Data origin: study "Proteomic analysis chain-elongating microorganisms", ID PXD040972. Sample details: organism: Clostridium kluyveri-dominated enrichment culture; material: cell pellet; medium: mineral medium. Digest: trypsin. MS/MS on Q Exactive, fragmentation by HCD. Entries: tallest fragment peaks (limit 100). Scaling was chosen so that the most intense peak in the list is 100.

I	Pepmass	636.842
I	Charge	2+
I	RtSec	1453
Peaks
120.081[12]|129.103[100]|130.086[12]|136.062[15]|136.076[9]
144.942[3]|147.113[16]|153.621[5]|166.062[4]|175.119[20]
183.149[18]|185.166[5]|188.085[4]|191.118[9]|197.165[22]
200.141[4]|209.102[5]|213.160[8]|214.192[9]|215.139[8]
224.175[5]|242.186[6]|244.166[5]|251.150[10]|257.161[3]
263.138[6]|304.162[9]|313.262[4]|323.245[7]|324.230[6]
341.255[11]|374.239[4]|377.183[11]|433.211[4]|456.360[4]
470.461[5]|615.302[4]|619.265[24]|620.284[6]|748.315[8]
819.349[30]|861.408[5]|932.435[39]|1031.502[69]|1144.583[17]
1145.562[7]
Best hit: KIVLAEGEEER
P(correct): 99%
Modified residues: none | Chemical formula: C54H93N15O20 | Bond coverage: 8 of 10 | Neutral mass: 1271.669 Da | Order taken from the database: G7-E9
Peaks accounted for:
175.12,y1
185.17,int. IV-CO
213.16,int. IV
214.19,a2
224.18,b2-H2O
242.19,b2
304.16,y2
313.26,a3
323.25,b3-H2O
324.23,b3-NH3
341.26,b3
619.27,y5
748.32,y6
819.35,y7
932.44,y8
1031.50,y9
1144.58,y10